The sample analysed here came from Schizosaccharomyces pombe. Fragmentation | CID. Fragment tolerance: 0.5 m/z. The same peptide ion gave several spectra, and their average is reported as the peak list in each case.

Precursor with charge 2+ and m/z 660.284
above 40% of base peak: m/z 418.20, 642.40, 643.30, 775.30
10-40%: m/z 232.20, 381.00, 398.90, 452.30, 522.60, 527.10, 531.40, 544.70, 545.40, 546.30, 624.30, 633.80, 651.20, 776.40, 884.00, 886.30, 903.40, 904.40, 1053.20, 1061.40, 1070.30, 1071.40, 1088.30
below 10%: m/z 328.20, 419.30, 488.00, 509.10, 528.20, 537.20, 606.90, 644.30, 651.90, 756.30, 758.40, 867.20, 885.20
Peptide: EESAQNDQWGR
Est. probability: 99%
Formula: C53H78N18O22
Theoretical neutral mass: 1318.5538 Da
Backbone bonds with an ion: 7 of 10
Protein's organism: Schizosaccharomyces pombe
Order taken from the database: N6-D7, G10-R11
Peaks accounted for: y2 (232.20), b3-H2O (328.20), y3 (418.20), y3+i (419.30), y7^2 (452.30), y8^2 (488.00), y9^2 (531.40), y4 (546.30), prec-H2O^2 (651.20), b7-H2O (756.30), y6 (775.30), y6+i (776.40), y7 (903.40), y7+i (904.40), y9 (1061.40), b9 (1088.30)